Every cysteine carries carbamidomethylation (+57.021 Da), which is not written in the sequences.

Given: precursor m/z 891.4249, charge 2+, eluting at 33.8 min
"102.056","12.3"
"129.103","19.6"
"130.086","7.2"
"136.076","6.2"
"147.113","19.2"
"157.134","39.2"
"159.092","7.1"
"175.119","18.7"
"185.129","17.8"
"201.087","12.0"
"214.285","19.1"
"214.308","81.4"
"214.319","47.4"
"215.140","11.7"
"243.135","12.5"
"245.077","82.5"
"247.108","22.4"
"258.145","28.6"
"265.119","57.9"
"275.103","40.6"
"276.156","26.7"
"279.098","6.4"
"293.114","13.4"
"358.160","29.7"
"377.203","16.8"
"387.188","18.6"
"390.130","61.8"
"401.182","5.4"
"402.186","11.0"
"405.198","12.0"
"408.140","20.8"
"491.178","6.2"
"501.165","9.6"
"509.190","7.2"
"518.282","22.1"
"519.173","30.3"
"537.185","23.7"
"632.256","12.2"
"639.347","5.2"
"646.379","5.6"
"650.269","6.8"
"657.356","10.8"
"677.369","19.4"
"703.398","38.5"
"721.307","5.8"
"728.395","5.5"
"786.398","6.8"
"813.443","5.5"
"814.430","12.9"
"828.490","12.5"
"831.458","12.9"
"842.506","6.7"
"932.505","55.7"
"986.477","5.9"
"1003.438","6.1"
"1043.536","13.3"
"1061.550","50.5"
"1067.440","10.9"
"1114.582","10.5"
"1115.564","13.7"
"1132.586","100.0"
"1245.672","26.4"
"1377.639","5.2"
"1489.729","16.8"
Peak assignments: a1 102.056, y1-H2O 129.103, y1-NH3 130.086, imm(Y) 136.076, y1 147.113, internal LA-CO 157.134, internal LA 185.129, internal AE 201.087, internal EL-CO 215.140, internal EL 243.135, internal DE 245.077, y2-H2O 258.145, a2 265.119, b2-H2O 275.103, y2 276.156, internal YD 279.098, b2 293.114, internal DEL 358.160, y3-H2O 387.188, b3-H2O 390.130, y3 405.198, b3 408.140, a4 509.190, y4 518.282, b4-H2O 519.173, b4 537.185, b5-H2O 632.256, y5 646.379, b5 650.269, y6 703.398, b6 721.307, y7-H2O 813.443, y7-NH3 814.430, y7 831.458, y8 932.505, y9-H2O 1043.536, y9 1061.550, y10-H2O 1114.582, y10-NH3 1115.564, y10 1132.586, y11 1245.672, y13 1489.729
Ranked matches: {"EYDELAETQGKLEEK": "99%"}
Modifications: none
Theoretical neutral mass: 1780.8367 Da
Precursor error: -0.8 ppm
Share of listed intensity explained: 75%
Backbone bonds with an ion: 13 of 14
Protein's organism: Homo sapiens
Observed mass: 1780.835 Da

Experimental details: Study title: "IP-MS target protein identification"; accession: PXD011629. Conditions of this sample: material: SDS-PAGE gel band of immunoprecipitate; treatment: immunoprecipitation with monoclonal antibody; extract: antibody pull-down, in-gel digest. Digested with trypsin. Fragmentation technique: HCD.